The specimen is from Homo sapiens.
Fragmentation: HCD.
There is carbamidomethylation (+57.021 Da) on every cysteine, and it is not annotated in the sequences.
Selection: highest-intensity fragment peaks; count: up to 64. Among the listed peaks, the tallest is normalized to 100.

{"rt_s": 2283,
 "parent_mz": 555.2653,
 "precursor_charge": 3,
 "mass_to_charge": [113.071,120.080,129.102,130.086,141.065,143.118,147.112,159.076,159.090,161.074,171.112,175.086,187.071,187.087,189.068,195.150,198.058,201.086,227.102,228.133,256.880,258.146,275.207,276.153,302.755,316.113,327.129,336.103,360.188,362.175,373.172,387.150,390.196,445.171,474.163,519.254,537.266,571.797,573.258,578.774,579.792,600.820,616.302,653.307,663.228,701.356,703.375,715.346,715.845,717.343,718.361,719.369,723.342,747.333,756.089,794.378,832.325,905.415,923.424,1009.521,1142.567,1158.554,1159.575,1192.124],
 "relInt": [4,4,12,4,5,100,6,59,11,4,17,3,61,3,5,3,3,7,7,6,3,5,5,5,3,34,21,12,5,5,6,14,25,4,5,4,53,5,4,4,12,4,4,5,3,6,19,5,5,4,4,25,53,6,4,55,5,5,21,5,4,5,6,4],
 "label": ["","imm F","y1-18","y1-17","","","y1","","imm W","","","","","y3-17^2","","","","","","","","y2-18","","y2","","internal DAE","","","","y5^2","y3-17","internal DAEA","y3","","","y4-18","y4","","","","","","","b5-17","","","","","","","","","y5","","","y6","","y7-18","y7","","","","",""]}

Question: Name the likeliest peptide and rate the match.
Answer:
1) QNRRDAEAWFNEK | 90%

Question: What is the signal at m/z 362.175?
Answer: m/z 362.175 represents y5^2, namely the last 5 residues (WFNEK), charge 2+.

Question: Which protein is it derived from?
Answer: Keratin, type I cytoskeletal 25 (KRT25, Q7Z3Z0), residues 265 to 277 (not unique: other genes encoding it, 1).